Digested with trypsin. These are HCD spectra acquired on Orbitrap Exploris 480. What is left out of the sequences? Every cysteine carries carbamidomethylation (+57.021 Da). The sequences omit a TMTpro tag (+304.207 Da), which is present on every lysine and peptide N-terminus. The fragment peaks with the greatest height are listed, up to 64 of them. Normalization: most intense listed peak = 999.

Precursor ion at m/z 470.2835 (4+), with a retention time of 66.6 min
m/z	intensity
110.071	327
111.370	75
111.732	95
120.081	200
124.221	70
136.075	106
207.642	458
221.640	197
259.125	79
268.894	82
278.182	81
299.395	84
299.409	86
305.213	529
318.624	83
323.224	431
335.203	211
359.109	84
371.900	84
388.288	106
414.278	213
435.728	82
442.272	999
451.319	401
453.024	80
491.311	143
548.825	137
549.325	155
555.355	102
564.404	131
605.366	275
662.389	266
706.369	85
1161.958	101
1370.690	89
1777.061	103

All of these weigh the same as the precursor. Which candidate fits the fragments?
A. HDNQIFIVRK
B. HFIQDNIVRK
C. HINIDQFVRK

C. In terms of matched b and y ions, the counts are 3 for A, 3 for B and 10 for C.

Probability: 99%
Fragment ions: 110.071 H immonium, 120.081 F immonium, 221.640 b1²⁺, 278.182 b2²⁺, 305.213 intact tag, 335.203 b3²⁺, 414.278 a1, 442.272 b1, 451.319 y1, 491.311 y5²⁺, 548.825 y6²⁺, 549.325 y6²⁺ M+1, 555.355 b2, 605.366 y7²⁺, 662.389 y8²⁺